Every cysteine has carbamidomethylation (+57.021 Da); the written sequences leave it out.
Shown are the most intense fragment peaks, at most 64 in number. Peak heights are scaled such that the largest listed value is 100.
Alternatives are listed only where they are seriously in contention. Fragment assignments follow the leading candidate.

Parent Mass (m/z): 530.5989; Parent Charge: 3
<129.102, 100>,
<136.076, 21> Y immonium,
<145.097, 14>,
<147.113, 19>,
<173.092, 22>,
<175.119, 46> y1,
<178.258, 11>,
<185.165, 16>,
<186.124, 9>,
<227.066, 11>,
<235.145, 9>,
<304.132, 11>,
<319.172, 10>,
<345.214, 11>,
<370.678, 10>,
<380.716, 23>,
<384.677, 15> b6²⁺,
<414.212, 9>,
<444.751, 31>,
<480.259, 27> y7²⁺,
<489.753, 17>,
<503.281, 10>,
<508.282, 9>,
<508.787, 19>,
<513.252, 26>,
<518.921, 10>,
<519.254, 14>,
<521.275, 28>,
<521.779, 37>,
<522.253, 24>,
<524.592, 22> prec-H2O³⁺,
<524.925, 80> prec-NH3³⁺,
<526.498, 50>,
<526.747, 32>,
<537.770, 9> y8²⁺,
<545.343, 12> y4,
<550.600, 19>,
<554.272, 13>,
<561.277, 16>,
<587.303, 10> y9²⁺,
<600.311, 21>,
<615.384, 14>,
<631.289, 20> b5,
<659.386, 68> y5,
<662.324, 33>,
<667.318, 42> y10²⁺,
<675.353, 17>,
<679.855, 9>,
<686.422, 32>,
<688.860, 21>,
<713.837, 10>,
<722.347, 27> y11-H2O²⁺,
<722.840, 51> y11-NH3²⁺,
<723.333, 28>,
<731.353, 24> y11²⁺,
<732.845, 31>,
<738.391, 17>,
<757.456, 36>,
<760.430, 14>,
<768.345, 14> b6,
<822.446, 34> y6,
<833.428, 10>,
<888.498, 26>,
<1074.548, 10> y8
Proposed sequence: KQCVDHYNEIKR, 99%
Modifications: only the fixed ones | Backbone bonds with an ion: 9 of 11 | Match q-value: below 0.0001 | Precursor neutral mass: 1588.775 Da

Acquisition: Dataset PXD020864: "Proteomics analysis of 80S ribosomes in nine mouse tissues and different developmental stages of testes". The sample material stems from Mus musculus. Recorded for this sample: material: kidney; time: adult; extract: 80S ribosome (monosome) proteins. The proteins underwent trypsin digestion. Instrument: Orbitrap Fusion Lumos (fragmentation by HCD).